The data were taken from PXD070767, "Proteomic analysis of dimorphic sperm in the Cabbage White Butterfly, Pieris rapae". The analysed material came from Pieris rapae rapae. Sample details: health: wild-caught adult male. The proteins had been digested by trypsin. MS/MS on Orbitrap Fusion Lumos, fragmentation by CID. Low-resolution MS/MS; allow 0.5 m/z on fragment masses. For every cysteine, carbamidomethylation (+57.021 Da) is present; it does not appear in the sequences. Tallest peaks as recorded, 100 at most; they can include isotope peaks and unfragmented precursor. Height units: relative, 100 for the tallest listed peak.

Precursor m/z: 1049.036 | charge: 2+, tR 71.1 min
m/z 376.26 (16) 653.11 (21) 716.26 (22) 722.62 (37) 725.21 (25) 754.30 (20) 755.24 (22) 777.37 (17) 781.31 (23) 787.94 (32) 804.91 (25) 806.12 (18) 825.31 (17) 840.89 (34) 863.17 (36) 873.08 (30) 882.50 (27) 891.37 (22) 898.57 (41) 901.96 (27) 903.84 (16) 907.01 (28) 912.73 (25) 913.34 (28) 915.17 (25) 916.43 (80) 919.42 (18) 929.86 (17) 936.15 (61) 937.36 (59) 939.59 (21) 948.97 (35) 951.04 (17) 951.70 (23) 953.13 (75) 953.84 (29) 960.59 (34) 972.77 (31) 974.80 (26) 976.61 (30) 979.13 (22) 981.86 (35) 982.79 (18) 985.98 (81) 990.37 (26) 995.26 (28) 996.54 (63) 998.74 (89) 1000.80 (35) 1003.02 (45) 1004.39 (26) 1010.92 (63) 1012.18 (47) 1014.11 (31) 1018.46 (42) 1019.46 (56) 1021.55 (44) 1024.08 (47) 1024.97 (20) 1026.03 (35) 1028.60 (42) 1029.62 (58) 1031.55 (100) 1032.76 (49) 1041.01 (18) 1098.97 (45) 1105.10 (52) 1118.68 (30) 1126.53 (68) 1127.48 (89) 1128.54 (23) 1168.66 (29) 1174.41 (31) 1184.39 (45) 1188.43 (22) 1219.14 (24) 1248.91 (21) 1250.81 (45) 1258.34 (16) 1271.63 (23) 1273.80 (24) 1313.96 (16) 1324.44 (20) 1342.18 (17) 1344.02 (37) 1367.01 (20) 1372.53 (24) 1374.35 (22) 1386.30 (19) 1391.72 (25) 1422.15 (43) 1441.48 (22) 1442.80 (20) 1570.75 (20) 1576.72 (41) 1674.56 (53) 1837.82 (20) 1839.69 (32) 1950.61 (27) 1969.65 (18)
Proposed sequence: IINGEEVTDGRPYMVYLK
Probability correct: 99%
Formula: C94H149N23O29S
Calculated monoisotopic mass: 2096.0612 Da
Matched intensity: 12%
Backbone bonds with an ion: 9 of 17
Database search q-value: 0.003
Measured neutral mass: 2096.057 Da
Peak annotations: 1126.53 = y9+; 936.15 = y16++; 1674.56 = b15+; 1184.39 = b11+; 913.34 = y7+; 755.24 = b7+; 1441.48 = y12+; 653.11 = y5+; 1324.44 = y11-H2O+; 1837.82 = b16+; 1570.75 = y13+; 919.42 = b16++